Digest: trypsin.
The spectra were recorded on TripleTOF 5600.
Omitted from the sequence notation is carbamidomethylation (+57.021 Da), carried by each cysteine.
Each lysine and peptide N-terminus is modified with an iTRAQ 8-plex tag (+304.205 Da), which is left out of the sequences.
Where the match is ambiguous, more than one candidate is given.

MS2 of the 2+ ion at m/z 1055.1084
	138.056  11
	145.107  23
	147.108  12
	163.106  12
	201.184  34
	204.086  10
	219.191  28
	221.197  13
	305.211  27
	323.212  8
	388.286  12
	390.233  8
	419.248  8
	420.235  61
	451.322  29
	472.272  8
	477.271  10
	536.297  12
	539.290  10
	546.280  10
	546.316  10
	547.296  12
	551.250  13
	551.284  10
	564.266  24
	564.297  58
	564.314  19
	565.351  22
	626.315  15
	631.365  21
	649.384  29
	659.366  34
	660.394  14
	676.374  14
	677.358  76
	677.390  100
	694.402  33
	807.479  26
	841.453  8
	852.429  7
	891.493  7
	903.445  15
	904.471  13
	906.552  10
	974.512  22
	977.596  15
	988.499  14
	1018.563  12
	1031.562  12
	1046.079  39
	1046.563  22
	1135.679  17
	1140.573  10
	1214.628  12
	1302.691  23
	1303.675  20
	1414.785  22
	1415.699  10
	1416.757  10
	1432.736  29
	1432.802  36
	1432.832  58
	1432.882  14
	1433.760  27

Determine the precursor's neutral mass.
A neutral mass of 2108.202 Da follows from (m/z − 1.00728) × 2.

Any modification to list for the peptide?
None.

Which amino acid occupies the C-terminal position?
K, that is, lysine.

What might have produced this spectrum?
DGSIPEAGTAVIENK 99%

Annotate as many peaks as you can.
- 677.390: b4
- 420.235: b1
- 564.297: b3
- 1046.079: p-H2O++
- 1432.802: y11
- 659.366: b4-H2O
- 694.402: y3
- 649.384: a4
- 451.322: y1
- 305.211: tag ion
- 807.479: y4
- 1302.691: b11
- 974.512: b7
- 565.351: y2
- 1046.563: p-NH3++
- 1414.785: y11-H2O
- 1135.679: y8
- 977.596: y6
- 536.297: a3
- 546.280: b3-H2O
- 906.552: y5

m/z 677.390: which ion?
Peak m/z 677.390 -> b4: the first 4 residues (DGSI), charge 1+.

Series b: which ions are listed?
b1, b3, b4, b7 and b11.

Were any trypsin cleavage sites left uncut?
None.

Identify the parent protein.
Chalcone-flavonone isomerase family protein (Ahy_B09g099540, A0A444XU33), residues 169 to 183; the same sequence is also encoded elsewhere (other genes: 2).